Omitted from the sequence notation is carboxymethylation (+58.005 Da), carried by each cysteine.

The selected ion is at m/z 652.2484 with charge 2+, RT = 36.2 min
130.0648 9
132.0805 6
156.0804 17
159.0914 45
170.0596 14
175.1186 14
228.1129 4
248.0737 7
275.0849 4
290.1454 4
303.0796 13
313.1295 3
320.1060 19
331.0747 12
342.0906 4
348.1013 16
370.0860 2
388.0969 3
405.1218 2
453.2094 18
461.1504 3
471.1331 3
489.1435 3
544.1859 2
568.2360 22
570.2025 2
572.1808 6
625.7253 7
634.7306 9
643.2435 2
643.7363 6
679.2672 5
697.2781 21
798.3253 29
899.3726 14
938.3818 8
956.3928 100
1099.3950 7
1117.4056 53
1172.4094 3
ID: WCGTTEDYDR [99%]
Modified residues: only the fixed ones | Theoretical neutral mass: 1302.4823 Da | Intensity explained: 74% | Bonds covered: 9 of 9 | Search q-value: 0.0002 | Neutral mass: 1302.482 Da | Order not shown by the fragments: none
Peaks accounted for: 159.0914 [imm W]; 175.1186 [y1]; 290.1454 [y2]; 320.1060 [a2]; 348.1013 [b2]; 405.1218 [b3]; 453.2094 [y3]; 568.2360 [y4]; 643.2435 [prec-H2O^2]; 643.7363 [prec-NH3^2]; 679.2672 [y5-H2O]; 697.2781 [y5]; 798.3253 [y6]; 899.3726 [y7]; 938.3818 [y8-H2O]; 956.3928 [y8]; 1099.3950 [y9-H2O]; 1117.4056 [y9]

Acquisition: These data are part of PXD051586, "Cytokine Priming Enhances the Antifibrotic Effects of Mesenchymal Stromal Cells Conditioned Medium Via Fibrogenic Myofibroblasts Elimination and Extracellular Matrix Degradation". The sample analysed here came from Homo sapiens. Recorded for this sample: strain: adipose-derived mesenchymal stromal cells; material: conditioned medium; treatment: none (resting); extract: proteins retained on 3 kDa filter. Protease: trypsin. For these measurements the instrument was Orbitrap Fusion.